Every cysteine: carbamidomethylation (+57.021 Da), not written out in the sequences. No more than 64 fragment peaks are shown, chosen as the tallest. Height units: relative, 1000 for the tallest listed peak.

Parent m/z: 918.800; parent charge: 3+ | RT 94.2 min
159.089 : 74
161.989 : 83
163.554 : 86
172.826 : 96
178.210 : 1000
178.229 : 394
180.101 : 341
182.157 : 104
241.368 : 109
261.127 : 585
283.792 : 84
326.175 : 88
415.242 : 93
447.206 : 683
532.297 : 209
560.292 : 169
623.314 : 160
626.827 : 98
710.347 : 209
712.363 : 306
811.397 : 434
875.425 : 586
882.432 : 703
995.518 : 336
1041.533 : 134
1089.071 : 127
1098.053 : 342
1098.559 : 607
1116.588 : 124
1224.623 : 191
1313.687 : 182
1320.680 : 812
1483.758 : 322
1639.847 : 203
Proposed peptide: LM(+15.99)WIPDTK(+114.04)GVYPDLLATSGDYLR (99%)
Modifications: oxidation on M2 and a diglycine remnant of ubiquitin on K8; Elemental formula: C125H192N30O38S; Bonds covered: 10 of 22; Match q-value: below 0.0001; Organism: Homo sapiens; Residues whose order the peaks leave open: L1-M2, P5-K8, G9-Y11, P12-L14, G19-R23
Ions assigned:
159.089 : 74 "imm(W)"
161.989 : 83 "unknown"
163.554 : 86 "unknown"
172.826 : 96 "unknown"
178.210 : 1000 "unknown"
178.229 : 394 "unknown"
180.101 : 341 "unknown"
182.157 : 104 "unknown"
241.368 : 109 "unknown"
261.127 : 585 "b2"
283.792 : 84 "unknown"
326.175 : 88 "unknown"
415.242 : 93 "unknown"
447.206 : 683 "b3"
532.297 : 209 "a4"
560.292 : 169 "b4"
623.314 : 160 "y5"
626.827 : 98 "unknown"
710.347 : 209 "y6"
712.363 : 306 "int. PDTK(+114.04)GV"
811.397 : 434 "y7"
875.425 : 586 "unknown"
882.432 : 703 "y8"
995.518 : 336 "y9"
1041.533 : 134 "unknown"
1089.071 : 127 "unknown"
1098.053 : 342 "y19++"
1098.559 : 607 "y19++ M+1"
1116.588 : 124 "unknown"
1224.623 : 191 "unknown"
1313.687 : 182 "unknown"
1320.680 : 812 "y12"
1483.758 : 322 "unknown"
1639.847 : 203 "y15"

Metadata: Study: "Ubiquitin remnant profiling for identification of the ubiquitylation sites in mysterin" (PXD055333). The sample was taken from Homo sapiens. Proteins were proteolysed with trypsin. Instrument used: Orbitrap Fusion Lumos. Fragmentation used: HCD.